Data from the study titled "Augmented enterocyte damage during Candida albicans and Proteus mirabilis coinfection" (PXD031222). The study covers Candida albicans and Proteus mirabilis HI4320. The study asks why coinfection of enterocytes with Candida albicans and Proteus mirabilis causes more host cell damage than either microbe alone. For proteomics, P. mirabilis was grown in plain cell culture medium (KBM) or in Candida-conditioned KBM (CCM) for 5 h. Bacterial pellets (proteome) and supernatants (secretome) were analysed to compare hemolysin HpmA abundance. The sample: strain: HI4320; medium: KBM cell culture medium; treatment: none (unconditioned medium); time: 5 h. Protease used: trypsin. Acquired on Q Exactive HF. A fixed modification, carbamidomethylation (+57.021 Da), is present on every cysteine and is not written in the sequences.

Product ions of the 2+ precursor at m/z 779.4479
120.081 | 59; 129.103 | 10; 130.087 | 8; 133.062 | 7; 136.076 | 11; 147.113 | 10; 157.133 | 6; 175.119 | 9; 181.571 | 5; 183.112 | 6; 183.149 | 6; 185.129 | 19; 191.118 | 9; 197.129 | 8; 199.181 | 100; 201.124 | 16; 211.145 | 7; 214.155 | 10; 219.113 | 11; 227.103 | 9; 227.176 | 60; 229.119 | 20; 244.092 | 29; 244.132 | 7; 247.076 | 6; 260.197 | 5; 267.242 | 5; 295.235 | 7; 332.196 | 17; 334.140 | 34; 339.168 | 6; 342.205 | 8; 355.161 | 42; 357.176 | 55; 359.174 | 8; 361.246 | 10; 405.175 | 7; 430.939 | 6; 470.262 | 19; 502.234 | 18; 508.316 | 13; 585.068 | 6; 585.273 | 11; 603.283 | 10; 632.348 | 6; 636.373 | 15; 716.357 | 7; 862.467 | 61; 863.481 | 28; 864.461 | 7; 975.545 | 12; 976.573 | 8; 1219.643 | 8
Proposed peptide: LIIDQLPEQFTLK (very high)
Chemical formula: C73H120N16O21; Theoretical neutral mass: 1556.8814 Da; Precursor error: -0.1 ppm; Explained intensity: 58%; Backbone bonds with an ion: 8 of 12; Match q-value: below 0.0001; Protein's organism: Proteus mirabilis; Precursor neutral mass: 1556.881 Da; Residues the ladder does not order: I3-Q5, P7-E8
Peak annotations: 120.081 = immonium F | 129.103 = y1-H2O | 130.087 = y1-NH3 | 147.113 = y1 | 199.181 = a2 | 227.176 = b2 | 260.197 = y2 | 342.205 = int. IID | 355.161 = int. PEQ | 357.176 = int. IDQ | 361.246 = y3 | 405.175 = int. EQF | 470.262 = int. IIDQ | 502.234 = int. PEQF | 508.316 = y4 | 636.373 = y5 | 862.467 = y7 | 975.545 = y8